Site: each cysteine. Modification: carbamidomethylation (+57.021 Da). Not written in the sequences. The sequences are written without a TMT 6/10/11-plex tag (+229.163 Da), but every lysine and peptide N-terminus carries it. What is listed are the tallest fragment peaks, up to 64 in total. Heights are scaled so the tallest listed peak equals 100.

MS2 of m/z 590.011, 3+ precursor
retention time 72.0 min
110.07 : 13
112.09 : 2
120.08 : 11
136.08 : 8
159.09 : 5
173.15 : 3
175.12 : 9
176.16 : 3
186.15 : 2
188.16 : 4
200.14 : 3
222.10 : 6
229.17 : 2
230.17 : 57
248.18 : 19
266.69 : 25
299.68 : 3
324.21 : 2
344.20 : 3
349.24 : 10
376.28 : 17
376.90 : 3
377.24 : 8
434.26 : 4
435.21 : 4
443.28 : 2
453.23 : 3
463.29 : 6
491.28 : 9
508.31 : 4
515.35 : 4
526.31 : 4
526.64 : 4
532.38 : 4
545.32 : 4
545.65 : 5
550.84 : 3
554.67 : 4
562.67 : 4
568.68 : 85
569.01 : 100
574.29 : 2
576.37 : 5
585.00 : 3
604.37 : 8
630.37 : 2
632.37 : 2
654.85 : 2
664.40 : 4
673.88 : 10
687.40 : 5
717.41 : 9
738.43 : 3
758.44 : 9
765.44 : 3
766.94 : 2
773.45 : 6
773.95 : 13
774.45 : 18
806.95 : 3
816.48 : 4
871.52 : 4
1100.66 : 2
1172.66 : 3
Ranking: {"FNLM[Oxidation]AIVSDRK": 0.99}
Modifications: oxidation on M4 | Elemental formula: C73[13C]8H136N18[15N]2O21S | Monoisotopic mass: 1767.0119 Da | Backbone bonds with an ion: 6 of 10 | Protein match: Ubiquitin carboxyl-terminal hydrolase isozyme L5 (Uchl5, Q9WUP7) | Position in protein: 218-228 | Organism: Mus musculus | Precursor neutral mass: 1767.011 Da | Stretches of unproven order: M4-S8
Marked peaks:
112.09 → immonium R-NH3
120.08 → immonium F
230.17 → tag ion
266.69 → y2²⁺
324.21 → y3²⁺
349.24 → a1
376.28 → y1
377.24 → b1
463.29 → a2
491.28 → b2
515.35 → y2-NH3
532.38 → y2
568.68 → precursor-CH4SO³⁺
569.01 → precursor-CH4SO³⁺ 13C
576.37 → a3
604.37 → b3
630.37 → y3-NH3
687.40 → b4-CH4SO
717.41 → y4-NH3
758.44 → b5-CH4SO
816.48 → y5-NH3
871.52 → b6-CH4SO
1100.66 → y8-CH4SO

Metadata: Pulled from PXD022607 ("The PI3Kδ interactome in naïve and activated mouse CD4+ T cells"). The sample was taken from Mus musculus. Digestion: trypsin. MS/MS on Q Exactive Plus, fragmentation by HCD.